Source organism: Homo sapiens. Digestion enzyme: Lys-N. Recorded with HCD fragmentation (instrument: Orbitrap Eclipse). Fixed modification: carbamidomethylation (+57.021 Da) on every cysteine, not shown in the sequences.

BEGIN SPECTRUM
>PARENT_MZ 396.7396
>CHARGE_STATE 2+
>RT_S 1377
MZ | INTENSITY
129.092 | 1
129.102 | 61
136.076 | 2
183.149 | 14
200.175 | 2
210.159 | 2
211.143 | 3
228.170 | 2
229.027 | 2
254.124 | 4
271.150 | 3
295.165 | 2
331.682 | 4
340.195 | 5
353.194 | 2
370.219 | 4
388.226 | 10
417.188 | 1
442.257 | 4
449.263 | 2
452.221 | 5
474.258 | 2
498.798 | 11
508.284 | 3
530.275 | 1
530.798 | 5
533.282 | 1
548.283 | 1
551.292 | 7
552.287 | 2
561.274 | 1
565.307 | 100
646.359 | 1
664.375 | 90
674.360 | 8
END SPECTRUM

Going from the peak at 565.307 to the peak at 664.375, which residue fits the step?
Gap: 99.068 | Match: valine (V) | Residue mass: 99.068

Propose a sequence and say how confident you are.
KVGGRYL (high, 95%)

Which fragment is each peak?
Imm-Y 136.076; a2 200.175; b2-H2O 210.159; b2-NH3 211.143; b2 228.170; internal-GGR 271.150; y2 295.165; internal-VGGR 370.219; precursor-NH3^2 388.226; y4 508.284; y5-NH3 548.283; y5 565.307; y6 664.375

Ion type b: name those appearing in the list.
b2.

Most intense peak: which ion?
m/z 565.307 corresponds to y5, i.e. the last 5 residues (GGRYL), charge 1+.

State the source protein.
Fascin (FSCN1, Q16658), residues 464 to 470.

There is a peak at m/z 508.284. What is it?
Ion: y4. m/z: 508.284. Corresponds to the last 4 residues (GRYL), charge 1+.